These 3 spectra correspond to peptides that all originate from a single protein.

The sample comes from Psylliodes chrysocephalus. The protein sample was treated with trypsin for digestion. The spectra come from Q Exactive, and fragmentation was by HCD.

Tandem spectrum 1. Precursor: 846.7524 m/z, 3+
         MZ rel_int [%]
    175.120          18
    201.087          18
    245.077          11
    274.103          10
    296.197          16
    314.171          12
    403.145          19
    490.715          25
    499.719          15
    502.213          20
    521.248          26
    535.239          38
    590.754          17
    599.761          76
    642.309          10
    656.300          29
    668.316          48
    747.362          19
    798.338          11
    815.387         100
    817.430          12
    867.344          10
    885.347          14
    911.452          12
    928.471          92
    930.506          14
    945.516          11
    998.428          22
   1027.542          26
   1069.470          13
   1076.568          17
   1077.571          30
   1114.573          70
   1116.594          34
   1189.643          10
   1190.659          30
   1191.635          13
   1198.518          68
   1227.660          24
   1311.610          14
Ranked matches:
* SGHPTSC(cam)ASIAEILSVLFFNTMR (almost certain)
Annotation:
* 815.387 = y6
* 928.471 = y7
* 599.761 = b12++
* 1114.573 = y9
* 1198.518 = b12
* 668.316 = y5
* 535.239 = b11++
* 656.300 = b13++
* 1027.542 = y8
* 521.248 = y4
* 490.715 = b10-H2O++
* 1227.660 = y10
* 998.428 = b10
* 747.362 = b15-H2O++
* 175.120 = y1
* 201.087 = internal AE
* 590.754 = b12-H2O++
* 499.719 = b10++
* 885.347 = b9
* 1311.610 = b13
* 1069.470 = b11
* 314.171 = internal IAE
* 911.452 = y7-NH3
* 867.344 = b9-H2O

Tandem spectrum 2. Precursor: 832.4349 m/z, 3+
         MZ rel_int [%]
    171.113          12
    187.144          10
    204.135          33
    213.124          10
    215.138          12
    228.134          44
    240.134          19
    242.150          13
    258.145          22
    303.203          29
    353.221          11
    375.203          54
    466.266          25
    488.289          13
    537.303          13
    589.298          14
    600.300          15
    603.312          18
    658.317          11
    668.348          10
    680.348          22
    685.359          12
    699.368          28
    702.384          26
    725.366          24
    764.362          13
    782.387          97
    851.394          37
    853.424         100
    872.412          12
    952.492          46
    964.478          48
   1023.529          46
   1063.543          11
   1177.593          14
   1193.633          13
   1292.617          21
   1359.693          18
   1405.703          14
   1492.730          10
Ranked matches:
* LNFIDVGTGSLGQGLAVAGGMAYVGK (almost certain)
Annotation:
* 853.424 = y9
* 782.387 = y8
* 375.203 = b3
* 1023.529 = y11
* 952.492 = y10
* 228.134 = b2
* 204.135 = y2
* 303.203 = y3
* 702.384 = b6
* 466.266 = y4
* 725.366 = y7
* 258.145 = internal VGT
* 240.134 = internal VGT-H2O
* 603.312 = b5
* 1359.693 = b14
* 1193.633 = y13
* 537.303 = y5
* 488.289 = b4
* 242.150 = internal GLA
* 685.359 = b6-NH3
* 171.113 = internal LG
* 668.348 = y6

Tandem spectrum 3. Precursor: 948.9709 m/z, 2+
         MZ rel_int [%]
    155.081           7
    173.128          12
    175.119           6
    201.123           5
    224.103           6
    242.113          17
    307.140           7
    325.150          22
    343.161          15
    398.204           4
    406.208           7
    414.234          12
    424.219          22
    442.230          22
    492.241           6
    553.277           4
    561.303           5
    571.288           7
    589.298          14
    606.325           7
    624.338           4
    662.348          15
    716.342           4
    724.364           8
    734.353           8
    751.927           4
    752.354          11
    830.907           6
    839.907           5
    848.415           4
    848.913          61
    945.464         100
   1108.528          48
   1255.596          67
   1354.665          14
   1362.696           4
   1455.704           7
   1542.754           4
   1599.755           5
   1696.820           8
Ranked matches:
* SIPGSTVFYPADAVSTER (almost certain)
Annotation:
* 945.464 = y9
* 1255.596 = y11
* 848.913 = y16++
* 1108.528 = y10
* 424.219 = b5-H2O
* 442.230 = b5
* 242.113 = internal PGS
* 662.348 = y6
* 343.161 = internal PGST
* 1354.665 = y12
* 589.298 = internal PGSTVF
* 414.234 = a5
* 173.128 = a2
* 1696.820 = y16
* 1455.704 = y13
* 155.081 = internal PG
* 492.241 = y4
* 175.119 = y1
* 224.103 = internal PGS-H2O
* 839.907 = y16-H2O++
* 201.123 = b2
* 1599.755 = y15
* 624.338 = b7-H2O
* 1542.754 = y14
* 848.415 = y8

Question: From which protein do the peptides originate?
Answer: transketolase (PSYICH_LOCUS4261, A0A9P0CRY4).

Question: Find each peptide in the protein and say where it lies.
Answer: SGHPTSCASIAEILSVLFFNTMR (35-57), LNFIDVGTGSLGQGLAVAGGMAYVGK (115-140), SIPGSTVFYPADAVSTER (444-461).

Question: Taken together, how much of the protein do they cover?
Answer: A total of 67 of 561 residues (12%).